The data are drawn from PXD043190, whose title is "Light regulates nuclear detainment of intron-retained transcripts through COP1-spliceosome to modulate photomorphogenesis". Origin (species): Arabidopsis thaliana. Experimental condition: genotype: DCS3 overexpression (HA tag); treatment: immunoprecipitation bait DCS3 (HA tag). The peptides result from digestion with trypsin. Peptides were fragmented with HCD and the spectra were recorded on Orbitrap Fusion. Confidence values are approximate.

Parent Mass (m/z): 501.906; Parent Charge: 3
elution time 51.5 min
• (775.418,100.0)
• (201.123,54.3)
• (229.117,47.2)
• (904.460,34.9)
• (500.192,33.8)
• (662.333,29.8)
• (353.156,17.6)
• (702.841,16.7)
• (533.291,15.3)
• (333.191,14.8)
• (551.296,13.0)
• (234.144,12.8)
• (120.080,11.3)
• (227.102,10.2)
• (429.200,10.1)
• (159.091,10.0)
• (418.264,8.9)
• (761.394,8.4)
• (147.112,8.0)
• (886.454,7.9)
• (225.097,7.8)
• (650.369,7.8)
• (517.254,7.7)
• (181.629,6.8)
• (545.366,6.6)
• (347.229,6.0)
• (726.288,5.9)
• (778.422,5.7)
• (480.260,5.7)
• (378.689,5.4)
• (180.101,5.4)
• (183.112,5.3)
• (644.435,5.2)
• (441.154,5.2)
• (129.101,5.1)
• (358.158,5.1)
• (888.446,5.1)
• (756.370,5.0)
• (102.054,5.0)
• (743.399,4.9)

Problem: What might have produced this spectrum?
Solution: SHQM(ox)PEQVAFWK (near certain, 99%)

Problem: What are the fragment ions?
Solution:
mz,ion
102.05,Imm-E
120.08,Imm-F
129.10,y1-H2O
147.11,y1
159.09,Imm-W
225.10,b2
333.19,y2
353.16,b3
480.26,y3
500.19,b4
551.30,y4
650.37,y5
726.29,b6
761.39,y6-NH3
778.42,y6
Another precursor seems to contribute: VELEDALSK [z=2] - b2 229.12, y2 234.14, y3 347.23, y4 418.26, y5 533.29, y6 662.33, y7 775.42, y8 904.46